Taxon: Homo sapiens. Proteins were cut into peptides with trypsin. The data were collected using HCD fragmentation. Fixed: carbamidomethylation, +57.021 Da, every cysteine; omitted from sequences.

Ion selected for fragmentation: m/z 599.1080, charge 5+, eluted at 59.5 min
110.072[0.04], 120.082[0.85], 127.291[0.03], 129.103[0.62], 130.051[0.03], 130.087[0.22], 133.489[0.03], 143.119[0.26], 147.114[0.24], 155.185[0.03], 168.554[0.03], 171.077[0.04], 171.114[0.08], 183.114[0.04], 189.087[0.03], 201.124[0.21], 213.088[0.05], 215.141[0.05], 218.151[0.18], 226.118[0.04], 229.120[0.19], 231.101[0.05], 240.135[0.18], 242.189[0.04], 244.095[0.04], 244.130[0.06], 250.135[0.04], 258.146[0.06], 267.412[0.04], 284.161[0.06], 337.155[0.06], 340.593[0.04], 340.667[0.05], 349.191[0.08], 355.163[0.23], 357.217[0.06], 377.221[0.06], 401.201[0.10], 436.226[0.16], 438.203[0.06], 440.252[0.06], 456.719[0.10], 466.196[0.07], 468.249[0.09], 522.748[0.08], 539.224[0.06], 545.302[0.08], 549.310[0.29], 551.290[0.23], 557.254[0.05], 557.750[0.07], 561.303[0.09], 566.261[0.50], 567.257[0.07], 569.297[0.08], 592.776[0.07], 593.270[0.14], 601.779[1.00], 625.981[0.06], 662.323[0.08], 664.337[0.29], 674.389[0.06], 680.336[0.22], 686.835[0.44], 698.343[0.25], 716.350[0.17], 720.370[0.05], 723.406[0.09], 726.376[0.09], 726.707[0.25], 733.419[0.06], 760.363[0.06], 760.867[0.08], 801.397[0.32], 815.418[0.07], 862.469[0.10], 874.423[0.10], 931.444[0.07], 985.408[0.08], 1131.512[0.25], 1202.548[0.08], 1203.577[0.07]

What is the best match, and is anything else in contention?
EKDLTEVSTLKDLFGLASNEHDLSMAK
Reliability: very strong, 99%

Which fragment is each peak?
147.114  y(1)
218.151  y(2)
349.191  y(3)
436.226  y(4)
549.310  y(5)
664.337  y(6)
801.397  y(7)
401.201  y(7)^2
522.748  y(9)^2
1131.512  y(10)
566.261  y(10)^2
1202.548  y(11)
601.779  y(11)^2
686.835  y(13)^2
760.363  y(14)^2
874.423  y(16)^2
625.981  y(17)^3
726.376  y(20)^3
258.146  b(2)
716.350  b(6)
815.418  b(7)
129.103  y(1)-H2O
130.087  y(1)-NH3
201.124  y(2)-NH3
456.719  y(8)-H2O^2
557.254  y(10)-H2O^2
557.750  y(10)-NH3^2
592.776  y(11)-H2O^2
593.270  y(11)-NH3^2
240.135  b(2)-H2O
355.163  b(3)-H2O
468.249  b(4)-H2O
569.297  b(5)-H2O
698.343  b(6)-H2O
143.119  int GL-CO
171.077  int ST-H2O
171.114  int GL
189.087  int ST
213.088  int TE-H2O
215.141  int LT
229.120  int DL
231.101  int TE
242.189  int LK
244.095  int NE
244.130  int KD
357.217  int KDL
110.072  immonium H
120.082  immonium F
760.867  y(14)^2 M+1

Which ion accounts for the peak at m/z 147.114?
m/z 147.114, ion y(1), the last residue (K), charge 1+.

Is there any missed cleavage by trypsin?
Yes; the enzyme missed 2, after K2 and K11.